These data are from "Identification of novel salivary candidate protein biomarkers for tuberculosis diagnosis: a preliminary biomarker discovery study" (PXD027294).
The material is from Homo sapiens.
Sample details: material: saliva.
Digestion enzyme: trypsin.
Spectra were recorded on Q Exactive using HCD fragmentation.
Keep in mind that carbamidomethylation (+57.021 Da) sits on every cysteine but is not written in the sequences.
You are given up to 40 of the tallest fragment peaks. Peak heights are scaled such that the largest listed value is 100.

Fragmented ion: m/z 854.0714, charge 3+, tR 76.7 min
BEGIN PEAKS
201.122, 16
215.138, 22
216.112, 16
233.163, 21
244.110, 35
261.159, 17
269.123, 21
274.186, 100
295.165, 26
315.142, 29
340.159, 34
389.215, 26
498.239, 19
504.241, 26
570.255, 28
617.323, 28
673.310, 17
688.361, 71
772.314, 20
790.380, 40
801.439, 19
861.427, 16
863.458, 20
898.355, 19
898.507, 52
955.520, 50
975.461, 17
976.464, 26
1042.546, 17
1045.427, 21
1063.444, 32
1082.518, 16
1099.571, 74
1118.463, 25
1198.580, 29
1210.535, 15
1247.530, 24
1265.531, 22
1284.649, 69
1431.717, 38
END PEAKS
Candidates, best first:
- GWAMSAPGNAWFGQGSGPIALDDVR (99%)
Modified residues: none; Chemical formula: C114H166N32O34S; Protein match: Scavenger receptor cysteine-rich domain-containing protein DMBT1 (DMBT1, Q9UGM3); Order taken from the database: G1-W2, M4-W11, G13-Q14, V24-R25
Labelled peaks:
274.186,y2
389.215,y3
504.241,y4
617.323,y5
688.361,y6
801.439,y7
898.507,y8
955.520,y9
1042.546,y10
1099.571,y11
1284.649,y13
1431.717,y14
244.110,b2
315.142,b3
216.112,a2
269.123,int(PGN)
340.159,int(APGN)
673.310,int(PGNAWF)